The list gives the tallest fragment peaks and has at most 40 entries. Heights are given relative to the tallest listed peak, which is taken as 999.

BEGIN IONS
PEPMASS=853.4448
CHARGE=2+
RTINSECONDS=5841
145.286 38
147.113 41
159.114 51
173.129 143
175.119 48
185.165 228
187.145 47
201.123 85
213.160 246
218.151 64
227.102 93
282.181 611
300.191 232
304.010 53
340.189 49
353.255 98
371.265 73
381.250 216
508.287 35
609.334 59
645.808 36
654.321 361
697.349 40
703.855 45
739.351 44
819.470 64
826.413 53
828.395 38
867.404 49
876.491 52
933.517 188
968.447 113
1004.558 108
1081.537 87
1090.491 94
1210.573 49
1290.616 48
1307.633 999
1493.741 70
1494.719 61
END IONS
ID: VLSVPELTQQMFDAK [99%]
Calculated monoisotopic mass: 1704.8757 Da
Precursor error: -0.4 ppm
Intensity explained: 75%
Bond coverage: 10 of 14
Observed mass: 1704.875 Da
Peak labels: 147.11 y1, 218.15 y2, 739.35 y6, 867.40 y7, 968.45 y8, 1081.54 y9, 1210.57 y10, 1307.63 y11, 654.32 y11 2+, 703.86 y12 2+, 1493.74 y13, 213.16 b2, 300.19 b3, 201.12 y2-NH3, 1290.62 y11-NH3, 645.81 y11-NH3 2+, 282.18 b3-H2O, 381.25 b4-H2O, 185.17 a2, 227.10 PE internal, 340.19 PEL internal, 697.35 PELTQQ internal

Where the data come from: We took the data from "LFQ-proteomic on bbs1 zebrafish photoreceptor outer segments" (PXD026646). Material from Danio rerio was analysed. Experimental condition: material: photoreceptor outer segments (retina); genotype: bbs1 knockout; time: adult, 5 months; extract: sucrose gradient enriched outer segments. Digest: trypsin. Instrument: Q Exactive HF, HCD.